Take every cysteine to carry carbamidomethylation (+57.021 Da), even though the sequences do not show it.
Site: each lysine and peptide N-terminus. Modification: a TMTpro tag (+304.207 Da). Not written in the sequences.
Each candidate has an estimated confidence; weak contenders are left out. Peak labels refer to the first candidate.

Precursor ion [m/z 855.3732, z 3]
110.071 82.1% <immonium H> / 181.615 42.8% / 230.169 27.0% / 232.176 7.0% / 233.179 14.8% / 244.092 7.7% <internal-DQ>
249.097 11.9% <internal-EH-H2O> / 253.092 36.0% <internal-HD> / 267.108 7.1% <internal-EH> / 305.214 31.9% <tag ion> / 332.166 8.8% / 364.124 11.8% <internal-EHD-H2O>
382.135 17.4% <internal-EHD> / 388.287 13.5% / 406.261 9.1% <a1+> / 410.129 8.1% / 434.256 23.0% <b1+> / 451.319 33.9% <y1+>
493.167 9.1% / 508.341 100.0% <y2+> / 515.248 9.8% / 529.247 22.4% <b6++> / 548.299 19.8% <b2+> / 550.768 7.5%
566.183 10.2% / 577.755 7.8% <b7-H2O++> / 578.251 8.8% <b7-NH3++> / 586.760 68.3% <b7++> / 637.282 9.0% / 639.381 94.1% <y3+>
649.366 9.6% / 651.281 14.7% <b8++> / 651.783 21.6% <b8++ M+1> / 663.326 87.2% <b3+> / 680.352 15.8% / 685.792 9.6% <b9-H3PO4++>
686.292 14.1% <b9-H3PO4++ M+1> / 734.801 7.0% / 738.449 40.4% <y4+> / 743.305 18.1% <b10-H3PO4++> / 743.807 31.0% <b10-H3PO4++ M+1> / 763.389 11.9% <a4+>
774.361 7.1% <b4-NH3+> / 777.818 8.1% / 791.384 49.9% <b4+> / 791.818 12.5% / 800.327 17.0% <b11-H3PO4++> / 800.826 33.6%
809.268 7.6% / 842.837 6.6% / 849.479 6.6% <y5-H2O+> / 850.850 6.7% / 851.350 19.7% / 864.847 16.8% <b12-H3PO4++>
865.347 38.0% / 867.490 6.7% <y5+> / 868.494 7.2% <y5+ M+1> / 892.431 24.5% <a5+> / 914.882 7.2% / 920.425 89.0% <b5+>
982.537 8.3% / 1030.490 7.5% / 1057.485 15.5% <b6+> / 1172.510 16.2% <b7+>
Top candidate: ENDQEHDES(ph)DNEVMGK
ID confidence: high
Elemental formula: C88[13C]14H161N24[15N]4O44PS
Monoisotopic mass: 2563.1031 Da
Precursor mass error: -2.1 ppm
Matched intensity: 76%
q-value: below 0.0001
From protein: Oxysterol-binding protein-related protein 8 (OSBPL8, Q9BZF1)
Protein's organism: Homo sapiens
Observed mass: 2563.098 Da

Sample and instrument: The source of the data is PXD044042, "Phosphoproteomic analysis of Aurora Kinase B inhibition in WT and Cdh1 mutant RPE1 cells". This sample is of Homo sapiens origin. Recorded for this sample: strain: RPE1; material: cells; tmt mix: wild type and Cdh1 mutant, barasertib and untreated. The digesting enzyme was trypsin. Mass spectrometer: Orbitrap Eclipse. Fragmentation method: HCD.